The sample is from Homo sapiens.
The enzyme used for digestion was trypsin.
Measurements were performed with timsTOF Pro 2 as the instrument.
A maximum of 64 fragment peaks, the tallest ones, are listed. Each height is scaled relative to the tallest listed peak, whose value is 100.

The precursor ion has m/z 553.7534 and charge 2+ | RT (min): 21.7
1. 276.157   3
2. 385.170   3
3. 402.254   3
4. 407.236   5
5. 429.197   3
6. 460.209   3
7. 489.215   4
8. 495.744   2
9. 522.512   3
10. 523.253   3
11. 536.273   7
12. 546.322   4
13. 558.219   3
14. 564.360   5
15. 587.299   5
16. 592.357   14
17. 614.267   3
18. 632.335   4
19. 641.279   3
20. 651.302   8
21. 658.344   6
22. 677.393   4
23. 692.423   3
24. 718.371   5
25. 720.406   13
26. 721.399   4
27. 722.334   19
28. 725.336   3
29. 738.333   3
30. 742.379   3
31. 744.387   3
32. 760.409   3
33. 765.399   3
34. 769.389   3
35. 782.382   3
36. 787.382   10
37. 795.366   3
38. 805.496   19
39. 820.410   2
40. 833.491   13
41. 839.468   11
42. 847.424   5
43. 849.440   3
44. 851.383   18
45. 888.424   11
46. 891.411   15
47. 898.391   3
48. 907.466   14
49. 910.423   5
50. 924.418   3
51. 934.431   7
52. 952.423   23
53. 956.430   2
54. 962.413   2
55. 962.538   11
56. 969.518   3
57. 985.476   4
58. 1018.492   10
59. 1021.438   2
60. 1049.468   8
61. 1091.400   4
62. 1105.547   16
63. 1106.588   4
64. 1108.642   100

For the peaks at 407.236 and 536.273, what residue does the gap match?
The difference is 129.037, which corresponds to glutamate (E), residue mass 129.043.

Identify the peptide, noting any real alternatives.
{"GPTEADELM(ox)K": "99%"}

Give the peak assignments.
385.17 b4 | 407.24 y3 | 429.20 int. ADEL | 536.27 y4 | 587.30 y5-CH4SO | 651.30 y5 | 722.33 y6 | 787.38 y7-CH4SO | 795.37 b8-H2O | 851.38 y7 | 888.42 y8-CH4SO | 934.43 y8-H2O | 952.42 y8 | 985.48 y9-CH4SO | 1049.47 y9

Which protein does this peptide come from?
Glucose-6-phosphate 1-dehydrogenase (G6PD, P11413), residues 488 to 497.

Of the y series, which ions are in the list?
y3, y4, y5, y6, y7, y8 and y9.

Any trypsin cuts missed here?
Zero.

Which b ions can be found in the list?
b4.